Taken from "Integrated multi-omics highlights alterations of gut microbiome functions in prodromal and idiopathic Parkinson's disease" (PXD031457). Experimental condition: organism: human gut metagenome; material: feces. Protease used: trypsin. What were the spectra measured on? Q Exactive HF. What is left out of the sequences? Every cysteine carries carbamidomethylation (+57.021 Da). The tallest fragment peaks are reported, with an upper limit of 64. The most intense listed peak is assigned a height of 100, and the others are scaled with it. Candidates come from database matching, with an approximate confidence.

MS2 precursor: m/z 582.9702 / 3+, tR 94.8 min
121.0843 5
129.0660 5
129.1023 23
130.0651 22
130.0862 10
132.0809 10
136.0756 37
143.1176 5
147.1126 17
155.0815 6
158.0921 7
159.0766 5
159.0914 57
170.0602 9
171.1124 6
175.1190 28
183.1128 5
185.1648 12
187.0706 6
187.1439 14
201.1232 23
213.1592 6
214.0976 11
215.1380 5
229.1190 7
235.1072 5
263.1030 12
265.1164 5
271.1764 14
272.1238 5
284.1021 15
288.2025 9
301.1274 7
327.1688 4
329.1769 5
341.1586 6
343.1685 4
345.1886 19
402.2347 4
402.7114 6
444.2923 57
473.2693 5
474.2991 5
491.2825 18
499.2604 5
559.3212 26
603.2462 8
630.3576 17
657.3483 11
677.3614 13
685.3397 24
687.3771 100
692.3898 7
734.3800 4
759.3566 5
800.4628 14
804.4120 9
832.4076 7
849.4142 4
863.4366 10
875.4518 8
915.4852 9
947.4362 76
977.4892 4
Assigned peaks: {"int GA": 129.0660, "int IG-CO": 143.1176, "int PG": 155.0815, "y1-NH3": 158.0921, "int AD-CO": 159.0766, "immonium W": 159.0914, "int IG": 171.1124, "y1": 175.1190, "int VI-CO": 185.1648, "int AD": 187.0706, "int DI-CO": 201.1232, "int VI": 213.1592, "int DI": 229.1190, "int FD-CO": 235.1072, "int FD": 263.1030, "y2-NH3": 271.1764, "int DGV": 272.1238, "y2": 288.2025, "int PGW": 341.1586, "b6(2+)": 343.1685, "b3": 345.1886, "y4": 444.2923, "b5": 499.2604, "y5": 559.3212, "y6": 630.3576, "a6": 657.3483, "b6": 685.3397, "y7": 687.3771, "y8": 800.4628, "a7": 804.4120, "b7": 832.4076, "y9": 915.4852, "b8": 947.4362}
Match: STRPGWFDIGADGVIR
Match confidence: almost certain, 99%
Modified residues: none | Calculated mass: 1745.8849 Da | Matched intensity: 66% | Backbone bonds with an ion: 11 of 15 | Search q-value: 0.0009 | Observed mass: 1745.889 Da | Specificity: one end was not made by the enzyme | Residues whose order the peaks leave open: S1-R3, P4-G5, G13-V14